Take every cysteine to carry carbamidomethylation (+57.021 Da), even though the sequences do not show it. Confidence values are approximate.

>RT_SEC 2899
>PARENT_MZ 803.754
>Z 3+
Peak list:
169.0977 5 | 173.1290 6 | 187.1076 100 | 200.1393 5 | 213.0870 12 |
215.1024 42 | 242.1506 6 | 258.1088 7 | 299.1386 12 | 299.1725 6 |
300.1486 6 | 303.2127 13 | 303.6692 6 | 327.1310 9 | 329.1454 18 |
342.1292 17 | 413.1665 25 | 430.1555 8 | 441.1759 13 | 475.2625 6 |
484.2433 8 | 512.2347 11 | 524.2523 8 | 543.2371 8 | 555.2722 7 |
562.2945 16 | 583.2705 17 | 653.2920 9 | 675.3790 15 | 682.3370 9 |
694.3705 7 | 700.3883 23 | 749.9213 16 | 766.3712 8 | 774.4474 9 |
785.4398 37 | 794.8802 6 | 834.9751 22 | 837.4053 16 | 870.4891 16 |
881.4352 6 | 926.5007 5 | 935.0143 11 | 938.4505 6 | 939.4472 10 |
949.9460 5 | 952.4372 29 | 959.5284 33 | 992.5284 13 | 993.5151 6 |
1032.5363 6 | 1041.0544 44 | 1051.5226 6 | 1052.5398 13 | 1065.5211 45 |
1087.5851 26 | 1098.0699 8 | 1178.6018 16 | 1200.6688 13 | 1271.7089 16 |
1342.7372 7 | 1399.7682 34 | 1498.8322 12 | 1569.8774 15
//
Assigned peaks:
303.21 y2 +RK
475.26 y4 +GD
562.29 y5 +S
675.38 y6 +L
774.45 y7 +V
959.53 y9 +GQ
1087.59 y10 +Q
1200.67 y11 +I
1271.71 y12 +A
1342.74 y13 +A
1399.77 y14 +G
700.39 y14(2+)
1498.83 y15 +V
749.92 y15(2+)
1569.88 y16 +A
785.44 y16(2+)
834.98 y17(2+) +V
870.49 y18(2+) +A
935.01 y19(2+) +E
992.53 y20(2+) +D
1041.05 y21(2+) +P
694.37 y21(3+)
1098.07 y22(2+) +N
215.10 b2 +DV
329.15 b3 +N
926.50 y19-NH3(2+)
1032.54 y21-NH3(2+)
187.11 a2
213.09 internal-PD
242.15 internal-IQ
299.17 internal-IQG
327.13 internal-NPD
342.13 internal-PDE
413.17 internal-PDEA
512.23 internal-PDEAV
583.27 internal-PDEAVA
Best hit: DVNPDEAVAVGAAIQGQVLSGDRK [very high]
PTMs: none; Cleavages seen: 19 of 23; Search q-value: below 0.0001; Residues whose order the peaks leave open: D1-V2, G16-Q17, G21-D22, R23-K24

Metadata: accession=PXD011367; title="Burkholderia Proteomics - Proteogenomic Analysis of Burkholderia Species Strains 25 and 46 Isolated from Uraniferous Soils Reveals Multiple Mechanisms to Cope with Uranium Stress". The sample material stems from Burkholderia sp. H5.7(2011). Conditions of this sample: strain: SRS-46; genome: SAMN08567954; material: cells; treatment: uranyl nitrate; dose: 1000 µM uranium; time: 1 day; medium: 4 M medium with 0.04% yeast extract. The protease here was trypsin. Which instrument? Q Exactive.